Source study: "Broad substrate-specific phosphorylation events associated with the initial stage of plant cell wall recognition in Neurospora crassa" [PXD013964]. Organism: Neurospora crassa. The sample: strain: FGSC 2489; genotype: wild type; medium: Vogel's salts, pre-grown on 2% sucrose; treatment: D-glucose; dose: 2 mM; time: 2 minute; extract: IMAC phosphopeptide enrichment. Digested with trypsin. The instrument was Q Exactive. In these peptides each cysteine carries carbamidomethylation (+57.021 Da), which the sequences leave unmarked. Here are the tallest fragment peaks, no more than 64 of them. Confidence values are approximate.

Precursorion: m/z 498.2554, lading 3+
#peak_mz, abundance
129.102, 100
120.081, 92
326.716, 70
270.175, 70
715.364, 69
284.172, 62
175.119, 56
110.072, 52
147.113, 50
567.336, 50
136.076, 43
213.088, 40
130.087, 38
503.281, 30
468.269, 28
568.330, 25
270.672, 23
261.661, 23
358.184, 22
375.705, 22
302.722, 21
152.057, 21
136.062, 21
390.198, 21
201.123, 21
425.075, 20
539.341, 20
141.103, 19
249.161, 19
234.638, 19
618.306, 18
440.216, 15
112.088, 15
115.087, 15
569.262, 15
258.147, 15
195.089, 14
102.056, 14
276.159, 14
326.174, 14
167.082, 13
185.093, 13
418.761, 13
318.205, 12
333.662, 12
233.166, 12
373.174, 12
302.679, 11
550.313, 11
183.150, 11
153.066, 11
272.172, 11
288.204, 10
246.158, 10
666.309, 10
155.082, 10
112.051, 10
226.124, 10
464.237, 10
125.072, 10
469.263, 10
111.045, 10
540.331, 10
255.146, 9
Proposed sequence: KRNS(ph)VIPDLNEK (99%)
Modifications: phosphorylation on S4
Formula: C60H106N19O23P
Calculated monoisotopic mass: 1491.7447 Da
Error: -0.2 ppm
Share of listed intensity explained: 38%
Source protein: Acetyl-CoA carboxylase (NCU08535, Q7SBL5)
Residues: 1212-1223
Species: Neurospora crassa
Measured neutral mass: 1491.744 Da
Ion assignments:
- y1, 147.113
- y2, 276.159
- y3, 390.198
- y4, 503.281
- y5, 618.306
- y6, 715.364
- y6++, 358.184
- y1-H2O, 129.102
- y1-NH3, 130.087
- y2-H2O, 258.147
- y3-NH3, 373.174
- b4-H3PO4, 468.269
- b4-H3PO4++, 234.638
- b5-H3PO4, 567.336
- b5-H3PO4++, 284.172
- internal-PDLN, 440.216
- imm. E, 102.056
- imm. R-NH3, 112.088